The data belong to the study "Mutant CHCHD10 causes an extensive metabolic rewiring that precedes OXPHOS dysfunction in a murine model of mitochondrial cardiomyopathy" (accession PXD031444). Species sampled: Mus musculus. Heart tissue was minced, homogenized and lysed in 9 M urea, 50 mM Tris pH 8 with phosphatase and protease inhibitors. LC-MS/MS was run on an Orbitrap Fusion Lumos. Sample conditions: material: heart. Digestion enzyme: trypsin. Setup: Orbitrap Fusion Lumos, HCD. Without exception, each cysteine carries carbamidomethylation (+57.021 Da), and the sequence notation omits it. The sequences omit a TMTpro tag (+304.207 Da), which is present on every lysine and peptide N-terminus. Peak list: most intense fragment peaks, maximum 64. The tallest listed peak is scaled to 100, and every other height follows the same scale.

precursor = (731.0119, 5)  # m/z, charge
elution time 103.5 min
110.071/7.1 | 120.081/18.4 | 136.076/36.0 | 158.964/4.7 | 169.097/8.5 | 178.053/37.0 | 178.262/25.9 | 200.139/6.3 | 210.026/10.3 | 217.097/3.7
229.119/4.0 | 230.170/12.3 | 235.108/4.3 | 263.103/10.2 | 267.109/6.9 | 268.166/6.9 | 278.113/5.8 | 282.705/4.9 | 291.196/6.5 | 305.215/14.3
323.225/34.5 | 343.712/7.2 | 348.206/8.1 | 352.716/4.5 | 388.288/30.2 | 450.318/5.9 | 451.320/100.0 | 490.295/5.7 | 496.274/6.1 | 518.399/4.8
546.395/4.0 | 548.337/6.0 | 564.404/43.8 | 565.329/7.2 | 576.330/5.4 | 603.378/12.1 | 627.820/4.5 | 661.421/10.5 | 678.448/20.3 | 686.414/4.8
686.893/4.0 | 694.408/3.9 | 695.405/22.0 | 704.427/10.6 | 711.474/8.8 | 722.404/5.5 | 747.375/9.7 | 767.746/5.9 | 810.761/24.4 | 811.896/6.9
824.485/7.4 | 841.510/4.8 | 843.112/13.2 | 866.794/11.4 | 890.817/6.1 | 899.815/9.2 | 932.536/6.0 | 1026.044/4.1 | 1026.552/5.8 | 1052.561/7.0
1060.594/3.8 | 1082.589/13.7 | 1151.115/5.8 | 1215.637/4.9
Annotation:
| m/z | ion |
|---|---|
| 451.320 | y1 |
| 564.404 | y2 |
| 282.705 | y2 2+ |
| 678.448 | y3 |
| 841.510 | y4 |
| 1026.044 | b12 2+ |
| 1082.589 | b13 2+ |
| 1151.115 | b14 2+ |
| 767.746 | b14 3+ |
| 1215.637 | b15 2+ |
| 810.761 | b15 3+ |
| 843.112 | b16 3+ |
| 866.794 | b17 3+ |
| 899.815 | b18 3+ |
| 546.395 | y2-H2O |
| 661.421 | y3-NH3 |
| 824.485 | y4-NH3 |
| 548.337 | b4-NH3 2+ |
| 169.097 | internal-PA |
| 267.109 | internal-HE |
| 268.166 | internal-PAV |
| 278.113 | internal-YN |
| 110.071 | immonium H |
| 120.081 | immonium F |
| 136.076 | immonium Y |
| 305.215 | tag ion |
| 1026.552 | b12 2+ 13C |
Top candidate: FDKIEDMAMLTFLHEPAVLYNLK (very strong, 99%)
Precursor mass error: +4.3 ppm | Share of listed intensity explained: 53% | Bonds covered: 11 of 22 | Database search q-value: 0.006 | Neutral mass: 3650.023 Da | Residues the ladder does not order: F1-F12